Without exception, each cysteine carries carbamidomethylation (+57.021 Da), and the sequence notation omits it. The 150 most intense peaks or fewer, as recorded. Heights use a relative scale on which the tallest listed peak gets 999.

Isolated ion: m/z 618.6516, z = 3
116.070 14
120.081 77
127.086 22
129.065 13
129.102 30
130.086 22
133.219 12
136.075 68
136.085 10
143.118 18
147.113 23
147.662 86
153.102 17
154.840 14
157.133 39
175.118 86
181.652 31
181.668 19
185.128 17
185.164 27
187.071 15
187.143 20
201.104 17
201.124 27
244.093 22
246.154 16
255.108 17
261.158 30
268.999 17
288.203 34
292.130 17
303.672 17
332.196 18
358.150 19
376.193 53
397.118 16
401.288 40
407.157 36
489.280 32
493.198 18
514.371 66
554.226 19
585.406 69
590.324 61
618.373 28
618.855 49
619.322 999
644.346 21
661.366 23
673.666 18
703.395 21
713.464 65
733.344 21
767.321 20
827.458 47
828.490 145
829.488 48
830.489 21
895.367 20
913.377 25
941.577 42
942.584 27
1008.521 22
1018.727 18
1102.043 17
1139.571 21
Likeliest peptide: YQDFSGSQIDQALLLR
Estimated probability: 99%
Formula: C82H128N22O27
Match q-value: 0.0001
Protein match: Conserved hypothetical proline and threonine rich protein (Rv0312, O07239)
Position in protein: 196-211
Organism: Mycobacterium tuberculosis
Precursor neutral mass: 1852.933 Da
Ion assignments: 828.490 y7, 175.118 y1, 120.081 imm. F, 585.406 y5, 136.075 imm. Y, 514.371 y4, 713.464 y6, 829.488 y7 M+1, 941.577 y8, 401.288 y3, 157.133 int AL-28, 407.157 b3, 288.203 y2, 942.584 y8 M+1, 913.377 b8, 244.093 int QD, 830.489 y7 M+2, 895.367 b8-18, 554.226 b4, 292.130 b2, 185.128 int AL

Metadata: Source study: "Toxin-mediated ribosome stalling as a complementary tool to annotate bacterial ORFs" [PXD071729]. Sample source (organism): Mycobacterium tuberculosis H37Rv. Protease used: trypsin. Analysis was carried out on Orbitrap Eclipse.